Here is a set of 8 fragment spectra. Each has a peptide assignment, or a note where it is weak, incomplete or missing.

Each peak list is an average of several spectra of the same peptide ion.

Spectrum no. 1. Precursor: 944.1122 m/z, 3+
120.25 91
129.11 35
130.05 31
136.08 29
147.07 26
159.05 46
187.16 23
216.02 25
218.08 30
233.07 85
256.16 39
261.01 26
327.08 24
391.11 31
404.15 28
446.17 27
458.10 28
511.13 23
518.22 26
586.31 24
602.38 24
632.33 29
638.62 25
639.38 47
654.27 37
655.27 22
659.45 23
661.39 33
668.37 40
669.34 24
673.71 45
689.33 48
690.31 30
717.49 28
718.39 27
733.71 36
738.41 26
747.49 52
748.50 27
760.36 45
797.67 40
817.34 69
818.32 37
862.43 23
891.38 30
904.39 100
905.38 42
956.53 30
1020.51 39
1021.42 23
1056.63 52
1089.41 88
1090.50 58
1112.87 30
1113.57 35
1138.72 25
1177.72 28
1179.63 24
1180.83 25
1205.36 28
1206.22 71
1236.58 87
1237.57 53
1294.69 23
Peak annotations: y9 = 904.39; F immonium = 120.25; y11 = 1089.41; y12 = 1236.58; y8 = 817.34; y11 isotope = 1090.50; y12 isotope = 1237.57; y6 = 689.33; y7 = 760.36; b14 2+ = 797.67; y13 2+ = 668.37; b3 = 256.16; y8 isotope = 818.32; y1-H2O = 129.11; y20 2+ = 1113.57; y2 = 218.08; y5 = 632.33; Y immonium = 136.08; b5-H2O = 458.10; y3 = 404.15; y1 = 147.07; y4 = 518.22; b15-H2O 2+ = 862.43; y13-H2O 2+ = 659.45; b9 2+ = 511.13
Interpretation: TGPYGQ(+0.98)IFRPDN(+0.98)FVFGQSGAGNNWAK (0.60); or TGPYGQ(+0.98)IFRPDNFVFGQ(+0.98)SGAGNNWAK (0.30)
Localization is not certain.

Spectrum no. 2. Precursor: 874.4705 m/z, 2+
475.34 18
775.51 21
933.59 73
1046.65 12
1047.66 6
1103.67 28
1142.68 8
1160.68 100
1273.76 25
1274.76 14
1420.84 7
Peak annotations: y14 = 1160.68; y11 = 933.59; y13 = 1103.67; y15 = 1273.76; y9 = 775.51; b4 = 475.34; y15 isotope = 1274.76; y12 = 1046.65; y14-H2O = 1142.68; y16 = 1420.84; y12 isotope = 1047.66
Interpretation: VDIFIGGIGTGGTISGAGR (0.90)
PTMs: none | Formula: C76H126N22O25

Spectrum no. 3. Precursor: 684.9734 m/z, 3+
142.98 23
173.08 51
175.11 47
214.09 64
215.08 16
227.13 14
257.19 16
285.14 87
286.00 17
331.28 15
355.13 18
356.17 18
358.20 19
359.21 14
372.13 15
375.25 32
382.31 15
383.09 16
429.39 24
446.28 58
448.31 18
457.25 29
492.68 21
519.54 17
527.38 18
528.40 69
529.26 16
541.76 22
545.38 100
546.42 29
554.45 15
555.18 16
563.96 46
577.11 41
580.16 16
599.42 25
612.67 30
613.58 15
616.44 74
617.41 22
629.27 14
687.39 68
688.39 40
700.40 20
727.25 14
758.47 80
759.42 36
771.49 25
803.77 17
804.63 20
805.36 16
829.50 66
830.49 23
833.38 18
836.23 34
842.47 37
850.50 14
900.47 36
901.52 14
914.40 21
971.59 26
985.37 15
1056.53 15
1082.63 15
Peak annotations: y5 = 545.38; b4-H3PO4 = 285.14; y8 = 758.47; y6 = 616.44; b12-H3PO4 2+ = 528.40; y7 = 687.39; y9 = 829.50; b3-H3PO4 = 214.09; y4 = 446.28; y1 = 175.11; b13-H3PO4 2+ = 563.96; b12 2+ or b6 = 577.11; y8 isotope = 759.42; y10 = 900.47; y18 2+ = 836.23; y3 = 375.25; y5 isotope = 546.42; y11 = 971.59; b14-H3PO4 2+ or y6-NH3 = 599.42; y9 isotope = 830.49; y6 isotope = 617.41; b11 2+ = 541.76; b11-H3PO4 2+ = 492.68; b18 2+ = 804.63; y3-NH3 = 358.20; y5-H2O = 527.38; a4 = 355.13; b4 = 383.09; y13-NH3 = 1082.63; b5-H3PO4 = 382.31; y10 isotope = 901.52
Interpretation: S(+79.97)GSAPPTM(+15.99)EGAAAAAAAVAAER (0.65); or SGS(+79.97)APPTM(+15.99)EGAAAAAAAVAAER (0.30)
Localization is not certain.

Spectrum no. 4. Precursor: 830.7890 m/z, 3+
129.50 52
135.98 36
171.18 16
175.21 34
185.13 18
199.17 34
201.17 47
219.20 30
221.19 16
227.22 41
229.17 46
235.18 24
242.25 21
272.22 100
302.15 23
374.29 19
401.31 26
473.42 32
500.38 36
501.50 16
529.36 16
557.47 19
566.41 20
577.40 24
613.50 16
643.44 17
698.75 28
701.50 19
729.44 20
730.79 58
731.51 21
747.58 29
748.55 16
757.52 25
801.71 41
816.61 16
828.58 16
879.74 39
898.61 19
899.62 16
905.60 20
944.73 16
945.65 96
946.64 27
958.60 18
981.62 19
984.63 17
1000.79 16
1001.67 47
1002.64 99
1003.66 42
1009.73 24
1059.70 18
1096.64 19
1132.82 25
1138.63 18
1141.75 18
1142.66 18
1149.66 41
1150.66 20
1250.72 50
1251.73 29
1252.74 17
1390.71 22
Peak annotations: y10 = 1002.64; y9 = 945.65; y12 = 1250.72; a2 = 201.17; b2 = 229.17; y10 isotope = 1003.66; y11 = 1149.66; b5 = 500.38; y9 2+ = 473.42; y12 isotope = 1251.73; y7 = 747.58; y9 isotope = 946.64; y5 = 577.40; y7-H2O = 729.44; y11 isotope = 1150.66; y7 2+ = 374.29; b11 = 1141.75; y10-H2O = 984.63; b6 = 613.50; b5 isotope = 501.50; y7 isotope = 748.55
Interpretation: VETGLLKPGM(+15.99)VVTFGPTGLTTEVK (0.90)
PTMs: oxidation on M10 | Formula: C112H188N26O35S

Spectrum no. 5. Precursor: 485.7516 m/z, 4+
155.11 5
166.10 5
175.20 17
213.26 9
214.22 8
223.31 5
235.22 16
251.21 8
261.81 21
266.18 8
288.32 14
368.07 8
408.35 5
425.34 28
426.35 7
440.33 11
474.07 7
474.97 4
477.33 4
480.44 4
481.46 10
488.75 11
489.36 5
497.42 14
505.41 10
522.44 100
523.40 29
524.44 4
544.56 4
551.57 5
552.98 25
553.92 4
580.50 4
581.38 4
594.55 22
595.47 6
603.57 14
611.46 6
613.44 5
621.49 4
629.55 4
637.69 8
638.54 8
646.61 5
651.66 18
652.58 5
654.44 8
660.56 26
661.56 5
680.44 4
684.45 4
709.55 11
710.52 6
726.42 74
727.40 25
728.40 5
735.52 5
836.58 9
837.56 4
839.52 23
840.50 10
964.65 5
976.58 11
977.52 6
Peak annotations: y4 = 522.44; b7 = 726.42; y4 isotope = 523.40; y3 = 425.34; b12 2+ = 660.56; b10 2+ = 552.98; b7 isotope = 727.40; b8 = 839.52; b11-H2O 2+ = 594.55; y4 2+ = 261.81; y1 = 175.20; b11 2+ = 603.57; y2 = 288.32; b5 = 497.42; b4 = 440.33; b9 = 976.58; b9 2+ = 488.75; precursor-H2O 4+ = 481.46; y4-NH3 = 505.41; b8 isotope = 840.50; y3 2+ = 213.26; y7 = 836.58; y3 isotope = 426.35; b9 isotope = 977.52; b6 = 611.46; y9 2+ = 551.57; y6 = 735.52; y8 = 964.65; y3-NH3 = 408.35; y5 = 621.49; y7 isotope = 837.56
Interpretation: RGPEGNDIHQTNVPHIR (0.99)
PTMs: none | Formula: C81H130N30O26

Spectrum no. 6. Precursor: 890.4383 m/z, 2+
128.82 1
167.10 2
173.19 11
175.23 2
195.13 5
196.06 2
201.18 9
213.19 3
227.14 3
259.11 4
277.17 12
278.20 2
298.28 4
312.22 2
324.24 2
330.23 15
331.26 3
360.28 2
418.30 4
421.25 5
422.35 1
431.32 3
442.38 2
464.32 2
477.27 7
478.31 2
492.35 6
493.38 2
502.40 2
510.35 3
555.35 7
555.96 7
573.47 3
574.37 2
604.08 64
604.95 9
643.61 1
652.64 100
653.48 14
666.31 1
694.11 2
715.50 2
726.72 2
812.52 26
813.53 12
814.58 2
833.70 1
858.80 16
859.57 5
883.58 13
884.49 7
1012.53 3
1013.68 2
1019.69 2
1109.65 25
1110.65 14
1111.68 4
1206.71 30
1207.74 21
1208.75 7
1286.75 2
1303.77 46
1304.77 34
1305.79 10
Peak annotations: y15 2+ = 652.64; y14 2+ = 604.08; y15 = 1303.77; y15 isotope = 1304.77; y14 = 1206.71; y10 = 812.52; y13 = 1109.65; b3 = 330.23; y13 isotope = 1110.65; y11 = 883.58; y10 isotope = 813.53; a2 = 173.19; b2 = 201.18; b4 = 477.27; y11 isotope = 884.49; y12 = 1012.53; y7 = 573.47; y5 = 431.32; b5 = 574.37; b4 isotope = 478.31; y6 = 502.40; b3-H2O = 312.22; y4 = 360.28; y1 = 175.23; y12 isotope = 1013.68
Interpretation: SLEM(+15.99)PPPEAPAAAAAAGGR (0.99)
PTMs: oxidation on M4 | Formula: C75H122N22O26S

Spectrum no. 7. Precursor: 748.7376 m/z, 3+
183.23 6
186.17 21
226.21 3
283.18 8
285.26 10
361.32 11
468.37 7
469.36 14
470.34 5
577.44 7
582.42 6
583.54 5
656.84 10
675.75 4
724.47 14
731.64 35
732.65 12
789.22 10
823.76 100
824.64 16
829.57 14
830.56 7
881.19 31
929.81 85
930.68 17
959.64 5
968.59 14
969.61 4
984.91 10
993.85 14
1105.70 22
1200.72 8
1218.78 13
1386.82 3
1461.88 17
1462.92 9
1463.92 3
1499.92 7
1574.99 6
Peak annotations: y14 2+ = 823.76; y16 2+ = 929.81; y12 2+ = 731.64; y9 = 1105.70; y12 = 1461.88; b5-NH3 = 469.36; y7 = 829.57; y17 2+ = 993.85; y10 = 1218.78; y3 = 361.32; y17-H2O 2+ or b18-NH3 2+ = 984.91; y12 isotope = 1462.92; y10-H2O = 1200.72; b5-H2O = 468.37; y7 isotope = 830.56; b6-NH3 = 582.42; y13 = 1574.99; b5-NH3 isotope = 470.34
Interpretation: SNGQVLAINEIFERNPTTIK (0.90)
PTMs: none | Formula: C98H162N28O32

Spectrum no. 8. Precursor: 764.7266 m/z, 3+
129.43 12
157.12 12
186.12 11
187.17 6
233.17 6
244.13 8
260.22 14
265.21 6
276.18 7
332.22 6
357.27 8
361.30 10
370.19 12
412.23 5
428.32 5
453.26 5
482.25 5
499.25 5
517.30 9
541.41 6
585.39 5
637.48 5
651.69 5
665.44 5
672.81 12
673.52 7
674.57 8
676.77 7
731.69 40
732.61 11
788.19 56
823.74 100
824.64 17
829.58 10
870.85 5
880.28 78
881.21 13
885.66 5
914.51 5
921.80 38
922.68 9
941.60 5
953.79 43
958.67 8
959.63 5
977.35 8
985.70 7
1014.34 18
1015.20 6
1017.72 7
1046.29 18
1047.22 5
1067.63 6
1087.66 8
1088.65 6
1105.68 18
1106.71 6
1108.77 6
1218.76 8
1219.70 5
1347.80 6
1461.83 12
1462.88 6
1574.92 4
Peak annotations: y14 2+ = 823.74; y15 2+ = 880.28; y13 2+ = 788.19; y16 2+ = 953.79; y12 2+ = 731.69; y18 2+ = 1046.29; y9 = 1105.68; y2 = 260.22; b4-NH3 = 370.19; y12 = 1461.83; y7 = 829.58; y3 = 361.30; b5-NH3 = 517.30; y10 = 1218.76; y9-H2O = 1087.66; y8 = 958.67; y11 2+ = 674.57; y6 = 673.52; y17 2+ = 1017.72; y9 isotope = 1106.71; y5-H2O = 541.41; y11 = 1347.80; y12 isotope = 1462.88; y11-H2O 2+ = 665.44; y8 isotope = 959.63; b11-H2O 2+ = 585.39; y8-NH3 = 941.60; y10 isotope = 1219.70; y13 = 1574.92
Interpretation: SNGQM(+15.99)LAINEIFERNPTTIK (0.99)
PTMs: oxidation on M5 | Formula: C98H162N28O33S

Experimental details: Source organism: Zea mays. Fragmentation by HCD. MS2 resolution: low (0.5 m/z tolerance).